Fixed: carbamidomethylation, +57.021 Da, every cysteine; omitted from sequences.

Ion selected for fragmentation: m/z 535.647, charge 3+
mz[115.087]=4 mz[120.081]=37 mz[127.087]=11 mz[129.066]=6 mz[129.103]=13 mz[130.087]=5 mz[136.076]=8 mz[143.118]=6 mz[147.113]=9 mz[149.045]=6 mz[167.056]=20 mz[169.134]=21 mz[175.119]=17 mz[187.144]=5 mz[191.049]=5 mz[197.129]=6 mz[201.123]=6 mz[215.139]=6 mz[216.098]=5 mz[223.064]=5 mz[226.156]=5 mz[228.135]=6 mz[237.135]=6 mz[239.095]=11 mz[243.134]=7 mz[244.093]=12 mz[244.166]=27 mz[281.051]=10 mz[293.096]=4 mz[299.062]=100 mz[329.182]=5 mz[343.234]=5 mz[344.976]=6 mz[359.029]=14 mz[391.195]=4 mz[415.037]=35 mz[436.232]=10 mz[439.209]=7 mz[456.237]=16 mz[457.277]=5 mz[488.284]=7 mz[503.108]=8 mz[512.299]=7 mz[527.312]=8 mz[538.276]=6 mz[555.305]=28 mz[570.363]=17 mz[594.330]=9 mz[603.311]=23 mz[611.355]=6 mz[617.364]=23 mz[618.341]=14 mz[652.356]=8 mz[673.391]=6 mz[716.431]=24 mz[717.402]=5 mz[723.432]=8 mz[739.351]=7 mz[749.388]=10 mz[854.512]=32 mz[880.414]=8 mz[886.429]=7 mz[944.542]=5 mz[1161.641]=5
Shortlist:
#1 FK[Carbamyl]HVPVGGGLLNVPK (confidence 75%)
#2 [Carbamyl]-FKHVPVGGGLLNVPK (confidence 10%)
Source protein: Cytosine-specific methyltransferase (HWQ14_02120, A0A7H8UAQ8) | Residues: 240-254 | Organism: Enterobacter cloacae | Measured neutral mass: 1603.919 Da
Ion assignments (top candidate):
147.11 → y1
244.17 → y2
343.23 → y3
457.28 → y4
570.36 → y5
854.51 → y9
456.24 → b3
555.31 → b4
652.36 → b5
129.10 → y1-H2O
130.09 → y1-NH3
226.16 → y2-H2O
439.21 → b3-NH3
538.28 → b4-NH3
527.31 → a4
228.14 → int GGL
120.08 → imm(F)

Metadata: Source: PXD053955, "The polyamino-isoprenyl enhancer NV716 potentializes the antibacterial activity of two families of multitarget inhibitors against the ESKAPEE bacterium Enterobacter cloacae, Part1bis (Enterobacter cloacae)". The sample was taken from Enterobacter cloacae. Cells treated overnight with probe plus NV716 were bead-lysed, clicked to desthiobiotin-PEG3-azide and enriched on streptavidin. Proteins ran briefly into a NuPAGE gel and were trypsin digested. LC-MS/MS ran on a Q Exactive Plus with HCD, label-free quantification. Recorded for this sample: strain: ATCC 23355; material: cell lysate; extract: streptavidin enrichment of click-labelled proteins. For digestion, trypsin was used. Source instrument: Q Exactive Plus. These are deconvoluted peaks, so an ion of higher charge, the precursor included, can appear at its 1+ m/z.